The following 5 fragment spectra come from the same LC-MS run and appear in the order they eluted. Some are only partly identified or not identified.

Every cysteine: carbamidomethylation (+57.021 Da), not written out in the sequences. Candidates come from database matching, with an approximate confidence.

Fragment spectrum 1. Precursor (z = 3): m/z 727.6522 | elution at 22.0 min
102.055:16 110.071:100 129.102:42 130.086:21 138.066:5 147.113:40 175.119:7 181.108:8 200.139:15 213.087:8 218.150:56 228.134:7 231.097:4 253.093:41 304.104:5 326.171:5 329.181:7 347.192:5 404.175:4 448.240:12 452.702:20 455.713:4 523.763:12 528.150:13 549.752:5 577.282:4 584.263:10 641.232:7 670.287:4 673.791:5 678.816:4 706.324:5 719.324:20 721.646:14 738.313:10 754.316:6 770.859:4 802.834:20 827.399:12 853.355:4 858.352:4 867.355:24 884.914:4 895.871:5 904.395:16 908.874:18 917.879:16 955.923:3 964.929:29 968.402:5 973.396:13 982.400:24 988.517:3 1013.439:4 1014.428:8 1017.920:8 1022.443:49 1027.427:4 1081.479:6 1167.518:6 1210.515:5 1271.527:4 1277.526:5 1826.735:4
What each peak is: nothing assigned
Candidates, best first: no peptide assigned

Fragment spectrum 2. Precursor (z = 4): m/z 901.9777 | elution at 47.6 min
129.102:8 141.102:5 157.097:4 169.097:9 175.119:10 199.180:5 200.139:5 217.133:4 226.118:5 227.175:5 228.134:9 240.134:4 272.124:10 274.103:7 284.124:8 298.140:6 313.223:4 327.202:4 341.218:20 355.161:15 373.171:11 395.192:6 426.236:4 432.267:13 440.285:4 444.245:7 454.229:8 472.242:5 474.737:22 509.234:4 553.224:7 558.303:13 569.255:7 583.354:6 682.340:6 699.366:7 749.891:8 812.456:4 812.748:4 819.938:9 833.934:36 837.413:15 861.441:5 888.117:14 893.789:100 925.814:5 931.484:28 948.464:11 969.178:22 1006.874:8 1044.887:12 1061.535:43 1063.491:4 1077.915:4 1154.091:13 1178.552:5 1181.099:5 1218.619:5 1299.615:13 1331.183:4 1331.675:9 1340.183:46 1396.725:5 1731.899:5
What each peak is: 129.102 a2 | 157.097 b2 | 175.119 y1 | 199.180 internal LL-CO | 200.139 internal NL-CO | 226.118 internal PQ | 227.175 internal LL | 228.134 internal NL | 272.124 b3 | 274.103 internal GDT | 327.202 internal VNL | 341.218 internal NLL | 355.161 b4-H2O | 373.171 b4 | 432.267 y3 | 440.285 internal VNLL | 444.245 a5 | 454.229 b5-H2O | 472.242 b5 | 474.737 y8(2+) | 558.303 internal PFQGK | 569.255 b6-NH3 | 682.340 b7-NH3 | 699.366 b7 | 812.456 b8 | 861.441 y22(3+) | 893.789 y23(3+) | 931.484 y24(3+) | 948.464 y8 | 969.178 y25(3+) | 1006.874 y26(3+) | 1044.887 y27(3+) | 1061.535 y18(2+) | 1063.491 y9 | 1077.915 y28(3+) | 1154.091 y20(2+) | 1331.183 y23-H2O(2+) | 1331.675 y23-NH3(2+) | 1340.183 y23(2+) | 1396.725 y24(2+)
Candidates, best first:
* VGDTVNLLIPFQGKPKPQAIWTHDGCALDTRR isolated at M+1 (fairly confident)
PTMs: only the fixed ones
Calculated monoisotopic mass: 3602.8780 Da
Intensity explained: 73%
Backbone bonds with an ion: 15 of 31
From protein: Myosin-binding protein H-like (MYBPHL, A2RUH7)
Taxon: Homo sapiens

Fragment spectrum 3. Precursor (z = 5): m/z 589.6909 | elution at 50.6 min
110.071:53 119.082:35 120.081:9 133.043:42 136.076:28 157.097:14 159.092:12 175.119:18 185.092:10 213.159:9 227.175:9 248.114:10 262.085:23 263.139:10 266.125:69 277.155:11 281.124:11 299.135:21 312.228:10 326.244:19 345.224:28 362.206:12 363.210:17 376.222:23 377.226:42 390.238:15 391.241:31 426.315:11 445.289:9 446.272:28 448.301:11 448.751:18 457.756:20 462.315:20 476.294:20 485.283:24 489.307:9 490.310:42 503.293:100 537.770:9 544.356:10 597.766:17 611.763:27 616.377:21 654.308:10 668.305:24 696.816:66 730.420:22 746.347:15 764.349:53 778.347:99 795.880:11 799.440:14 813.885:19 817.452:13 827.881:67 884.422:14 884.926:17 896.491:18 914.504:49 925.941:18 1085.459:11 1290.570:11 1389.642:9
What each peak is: 110.071 H immonium | 120.081 F immonium | 133.043 C(cam) immonium | 136.076 Y immonium | 157.097 internal PS-CO | 159.092 W immonium | 175.119 y1 | 185.092 internal PS | 213.159 internal VL | 248.114 b3-H2O | 262.085 internal TC | 263.139 internal YV | 266.125 b3 | 281.124 internal PSN-H2O | 299.135 internal PSN | 345.224 y3 | 376.222 internal YVL | 446.272 y4 | 448.751 y9-H2O(2+) | 457.756 y9(2+) | 485.283 y5-H2O | 503.293 y5 | 537.770 y10(2+) | 611.763 b10(2+) | 616.377 y6 | 668.305 b11(2+) | 696.816 b12(2+) | 730.420 y7 | 778.347 b13(2+) | 799.440 y8-H2O | 817.452 y8 | 827.881 b14(2+) | 884.422 b15(2+) | 884.926 b15(2+) M+1 | 896.491 y9-H2O | 914.504 y9 | 925.941 b16-H2O(2+) | 1085.459 b9
Candidates, best first:
* AGHPFM[+15.9949]WNQHLGYVLTCPSNLGTGLR isolated at M+2 (leaning)
* AGHPFMW[+15.9949]NQHLGYVLTCPSNLGTGLR isolated at M+2 (doubtful)
These differ only in where the modification sits.
From protein: Creatine kinase M-type (CKM, P06732)
Taxon: Homo sapiens

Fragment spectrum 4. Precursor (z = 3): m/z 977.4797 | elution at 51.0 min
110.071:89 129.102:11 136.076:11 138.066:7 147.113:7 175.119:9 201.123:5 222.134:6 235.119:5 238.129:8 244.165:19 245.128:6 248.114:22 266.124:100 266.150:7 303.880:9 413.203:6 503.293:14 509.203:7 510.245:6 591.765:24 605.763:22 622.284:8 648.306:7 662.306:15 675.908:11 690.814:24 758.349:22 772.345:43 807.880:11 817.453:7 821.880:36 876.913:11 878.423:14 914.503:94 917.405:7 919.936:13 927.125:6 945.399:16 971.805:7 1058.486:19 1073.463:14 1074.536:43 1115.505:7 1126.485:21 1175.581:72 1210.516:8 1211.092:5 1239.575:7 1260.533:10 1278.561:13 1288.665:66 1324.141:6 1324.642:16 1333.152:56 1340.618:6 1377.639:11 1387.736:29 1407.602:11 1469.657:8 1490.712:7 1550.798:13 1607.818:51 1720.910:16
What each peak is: 110.071 H immonium | 136.076 Y immonium | 175.119 y1 | 235.119 internal HP | 238.129 a3 | 245.128 internal PF | 248.114 b3-H2O | 266.124 b3 | 503.293 y5 | 510.245 b5 | 605.763 b10(2+) | 662.306 b11(2+) | 690.814 b12(2+) | 772.345 b13(2+) | 817.453 y8 | 821.880 b14(2+) | 878.423 b15(2+) | 914.503 y9 | 917.405 a8 | 919.936 b16-H2O(2+) | 945.399 b8 | 971.805 precursor-NH3(3+) | 1073.463 b9 | 1074.536 y10 | 1175.581 y11 | 1210.516 b10 | 1211.092 y21(2+) | 1288.665 y12 | 1324.141 y23-H2O(2+) | 1324.642 y23-NH3(2+) | 1333.152 y23(2+) | 1387.736 y13 | 1550.798 y14 | 1607.818 y15 | 1720.910 y16
Candidates, best first:
* AGHPFMW[+3.9949]NQHLGYVLTCPSNLGTGLR (fairly confident)
PTMs: oxidation to kynurenine on W7
Calculated monoisotopic mass: 2929.4116 Da
Precursor error: +1.9 ppm
Intensity explained: 76%
Backbone bonds with an ion: 15 of 25
From protein: Creatine kinase M-type (CKM, P06732)
Taxon: Homo sapiens

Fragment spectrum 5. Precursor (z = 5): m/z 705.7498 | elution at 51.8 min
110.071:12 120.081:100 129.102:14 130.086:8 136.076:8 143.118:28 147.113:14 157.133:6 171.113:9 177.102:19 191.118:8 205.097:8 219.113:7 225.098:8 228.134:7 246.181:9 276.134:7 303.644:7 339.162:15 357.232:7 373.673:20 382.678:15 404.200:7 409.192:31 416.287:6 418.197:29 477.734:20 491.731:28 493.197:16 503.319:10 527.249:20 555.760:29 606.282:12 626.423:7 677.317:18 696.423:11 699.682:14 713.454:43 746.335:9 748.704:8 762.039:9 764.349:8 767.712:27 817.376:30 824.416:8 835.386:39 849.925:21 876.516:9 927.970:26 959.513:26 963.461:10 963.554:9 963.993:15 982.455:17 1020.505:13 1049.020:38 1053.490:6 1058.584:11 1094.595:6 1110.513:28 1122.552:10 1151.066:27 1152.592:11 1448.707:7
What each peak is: 110.071 H immonium | 120.081 F immonium | 129.102 y1-H2O | 130.086 y1-NH3 | 136.076 Y immonium | 143.118 internal GI-CO | 147.113 y1 | 171.113 internal GI | 177.102 internal GF-CO | 191.118 internal AF-CO | 205.097 internal GF | 219.113 internal AF | 225.098 b2 | 228.134 internal GIG | 246.181 y2 | 276.134 internal FAG | 303.644 b5(2+) | 339.162 b6(2+) | 357.232 y7(2+) | 373.673 b7-H2O(2+) | 382.678 b7(2+) | 409.192 b8-H2O(2+) | 416.287 y4 | 418.197 b8(2+) | 491.731 b9(2+) | 493.197 b4 | 503.319 y5 | 527.249 b10(2+) | 555.760 b11(2+) | 606.282 b5 | 677.317 b6 | 696.423 y7-NH3 | 699.682 y20(3+) | 713.454 y7 | 746.335 b7-H2O | 748.704 y21(3+) | 764.349 b7 | 767.712 y22(3+) | 817.376 b8-H2O | 824.416 y24(3+) | 835.386 b8 | 849.925 y15(2+) | 876.516 y8 | 927.970 y17(2+) | 963.554 y9 | 982.455 b9 | 1020.505 y19(2+) | 1049.020 y20(2+) | 1053.490 b10 | 1094.595 y10 | 1110.513 b11 | 1122.552 y21(2+) | 1151.066 y22(2+) | 1448.707 y13
Candidates, best first:
* SHMHLASAFAGIGFGNAGVHLCHGMSYPISGLVK isolated at M+1 (confident)
PTMs: only the fixed ones
Calculated monoisotopic mass: 3522.7111 Da
Intensity explained: 89%
Backbone bonds with an ion: 24 of 33
From protein: Hydroxyacid-oxoacid transhydrogenase, mitochondrial (ADHFE1, Q8IWW8)
Taxon: Homo sapiens

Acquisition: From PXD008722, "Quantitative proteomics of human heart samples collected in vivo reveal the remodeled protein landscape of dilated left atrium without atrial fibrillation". Biological source: Homo sapiens. Conditions of this sample: material: right atrium biopsy; clinical group: mitral valve regurgitation; fraction: 6. Proteins were digested with trypsin. How were the spectra acquired? On Q Exactive, using HCD.